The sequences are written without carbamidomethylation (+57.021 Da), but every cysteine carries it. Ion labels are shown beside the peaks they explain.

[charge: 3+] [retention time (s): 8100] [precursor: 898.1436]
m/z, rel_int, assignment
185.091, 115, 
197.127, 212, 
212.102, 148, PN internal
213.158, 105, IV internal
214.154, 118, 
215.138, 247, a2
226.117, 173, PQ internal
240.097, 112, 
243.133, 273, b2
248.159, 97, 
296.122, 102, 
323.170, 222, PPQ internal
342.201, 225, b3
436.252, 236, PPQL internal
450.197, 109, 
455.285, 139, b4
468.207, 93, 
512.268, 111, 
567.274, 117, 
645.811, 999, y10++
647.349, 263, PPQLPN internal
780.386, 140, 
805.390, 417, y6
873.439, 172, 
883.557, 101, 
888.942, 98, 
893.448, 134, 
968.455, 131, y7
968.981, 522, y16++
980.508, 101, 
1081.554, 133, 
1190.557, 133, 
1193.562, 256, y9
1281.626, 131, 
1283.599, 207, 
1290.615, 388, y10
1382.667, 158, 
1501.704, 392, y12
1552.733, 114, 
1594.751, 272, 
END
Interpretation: EIVLLSTPPQLPNPPQYPQYQNR
Reliability: fairly high, 90%
Theoretical neutral mass: 2691.4021 Da | Precursor error: +2.6 ppm | Intensity explained: 63% | Bonds covered: 9 of 22 | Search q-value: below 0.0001 | From protein: Signal transducer and activator of transcription (stat6, A0A671XTV0) | Taxon: Sparus aurata

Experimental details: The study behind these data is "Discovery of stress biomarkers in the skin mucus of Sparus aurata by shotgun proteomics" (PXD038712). The sample originates from Sparus aurata. Conditions of this sample: material: skin mucus; treatment: repeated net-handling. The digestion used trypsin. Acquisition instrument: Q Exactive.